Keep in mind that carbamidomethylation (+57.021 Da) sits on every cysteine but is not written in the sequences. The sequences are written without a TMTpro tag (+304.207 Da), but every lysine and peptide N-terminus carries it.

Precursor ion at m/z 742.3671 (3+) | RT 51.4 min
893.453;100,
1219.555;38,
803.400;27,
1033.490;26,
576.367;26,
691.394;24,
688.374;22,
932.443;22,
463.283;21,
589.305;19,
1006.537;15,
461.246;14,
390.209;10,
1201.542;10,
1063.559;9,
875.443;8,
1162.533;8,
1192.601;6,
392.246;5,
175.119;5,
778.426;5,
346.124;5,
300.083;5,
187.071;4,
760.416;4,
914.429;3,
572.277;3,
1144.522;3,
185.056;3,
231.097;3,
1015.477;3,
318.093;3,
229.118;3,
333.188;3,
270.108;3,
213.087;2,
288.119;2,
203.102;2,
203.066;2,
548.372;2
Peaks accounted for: y1 175.119 | int DS-H2O 185.056 | int GE 187.071 | int DS 203.066 | int ET-CO 203.102 | int ET-H2O 213.087 | int ID 229.118 | int ET 231.097 | int GET-H2O 270.108 | int GET 288.119 | int DSD-H2O 300.083 | int DSD 318.093 | y3 333.188 | int TED 346.124 | y4 390.209 | b1 392.246 | y5 461.246 | b2 463.283 | a3 548.372 | y6-NH3 572.277 | b3 576.367 | y6 589.305 | y7 688.374 | b4 691.394 | b5-H2O 760.416 | b5 778.426 | y8 803.400 | b6-H2O 875.443 | b6 893.453 | y9-H2O 914.429 | y9 932.443 | b7 1006.537 | y10-H2O 1015.477 | y10 1033.490 | b8 1063.559 | y11-H2O 1144.522 | y11 1162.533 | b9 1192.601 | y12-H2O 1201.542 | y12 1219.555
Match: SAIDSDIGETEDVQAGGTR
Probability: 99%
Chemical formula: C84[13C]7H150N24[15N]2O38
Calculated mass: 2224.0780 Da
Precursor error: +0.7 ppm
Matched intensity: 100%
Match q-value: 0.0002
Taxon: Rattus norvegicus
Measured neutral mass: 2224.079 Da

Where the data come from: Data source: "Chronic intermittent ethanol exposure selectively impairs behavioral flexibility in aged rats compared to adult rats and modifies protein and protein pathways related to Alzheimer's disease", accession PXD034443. The specimen is from Rattus norvegicus. Sample details: material: hippocampus; time: aged (70 weeks old at start); tmt mix: ethanol gavage and water gavage rats; fraction: 1. Proteolytic enzyme: trypsin. MS instrument: Q Exactive HF.